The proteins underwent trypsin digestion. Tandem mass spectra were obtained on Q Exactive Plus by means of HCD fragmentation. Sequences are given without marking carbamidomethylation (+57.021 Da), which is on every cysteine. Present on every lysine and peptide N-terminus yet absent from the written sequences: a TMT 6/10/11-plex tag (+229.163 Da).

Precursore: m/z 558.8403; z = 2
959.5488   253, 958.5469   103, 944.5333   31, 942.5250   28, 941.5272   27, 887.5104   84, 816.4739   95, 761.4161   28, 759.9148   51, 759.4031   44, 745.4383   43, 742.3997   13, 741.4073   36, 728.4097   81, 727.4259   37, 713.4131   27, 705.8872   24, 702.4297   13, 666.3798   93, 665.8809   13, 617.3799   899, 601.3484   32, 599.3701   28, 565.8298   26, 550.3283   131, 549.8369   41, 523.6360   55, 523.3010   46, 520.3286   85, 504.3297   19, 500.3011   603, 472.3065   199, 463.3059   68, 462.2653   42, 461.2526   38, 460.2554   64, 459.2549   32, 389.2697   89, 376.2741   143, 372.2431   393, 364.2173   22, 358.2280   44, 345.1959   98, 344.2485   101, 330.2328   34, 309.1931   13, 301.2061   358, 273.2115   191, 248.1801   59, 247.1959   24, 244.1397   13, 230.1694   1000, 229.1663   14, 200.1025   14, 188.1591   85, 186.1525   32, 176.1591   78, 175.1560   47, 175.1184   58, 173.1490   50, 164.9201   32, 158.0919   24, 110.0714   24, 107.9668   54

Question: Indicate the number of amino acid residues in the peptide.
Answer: Peptide length = 7 residues.

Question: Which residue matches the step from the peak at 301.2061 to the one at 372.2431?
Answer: The difference is 71.0370, which corresponds to alanine (A), residue mass 71.0371.

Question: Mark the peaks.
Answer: [(230.1694, "tag ion"), (617.3799, "y4"), (500.3011, "b3"), (372.2431, "b2"), (301.2061, "b1"), (472.3065, "a3"), (273.2115, "a1"), (376.2741, "y1"), (550.3283, "p-17^2"), (344.2485, "a2"), (816.4739, "y6"), (520.3286, "y3"), (728.4097, "y5-17"), (463.3059, "y2"), (745.4383, "y5"), (549.8369, "p-18^2"), (727.4259, "y5-18"), (741.4073, "b6"), (599.3701, "y4-18"), (713.4131, "a6"), (364.2173, "y5-18^2"), (200.1025, "internal-AQ"), (309.1931, "y4^2")]

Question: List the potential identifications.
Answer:
1. AAQPGSK - 99%

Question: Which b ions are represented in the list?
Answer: b1, b2, b3 and b6.

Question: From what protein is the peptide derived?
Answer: CXXC-type zinc finger protein 1 (Cxxc1, Q9CWW7), residues 387 to 393.

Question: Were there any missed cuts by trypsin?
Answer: None present.